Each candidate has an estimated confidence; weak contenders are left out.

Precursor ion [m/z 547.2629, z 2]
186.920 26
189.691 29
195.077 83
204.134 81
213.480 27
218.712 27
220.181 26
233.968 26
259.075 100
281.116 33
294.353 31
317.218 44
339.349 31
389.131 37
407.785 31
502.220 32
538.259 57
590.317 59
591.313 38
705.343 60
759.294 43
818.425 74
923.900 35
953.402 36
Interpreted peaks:
- y(2) +GK, 204.134
- y(3) +I, 317.218
- y(6) +SGE, 590.317
- y(7) +D, 705.343
- y(8) +I, 818.425
- b(2)-NH3, 259.075
- b(7)-H2O, 759.294
- p-H2O++, 538.259
- internal DSGE, 389.131
ID: QM(ox)IDSGEIGK (confident)
Modifications: oxidation on M2; Monoisotopic mass: 1092.5121 Da; Precursor error: -0.8 ppm; Bonds covered: 5 of 9; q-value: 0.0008; Protein match: Oxidoreductase, Gfo/Idh/MocA family (CT0373, Q8KFF4); Position in protein: 137-146; Order taken from the database: Q1-M2, S5-E7, G9-K10

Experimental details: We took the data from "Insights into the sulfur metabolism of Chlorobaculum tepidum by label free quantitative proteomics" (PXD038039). organism=Chlorobaculum tepidum TLS. Sample conditions: material: extracellular sulfur globules; time: 40 hours post incubation. Proteolysis was carried out with trypsin. The spectra were recorded with HCD fragmentation.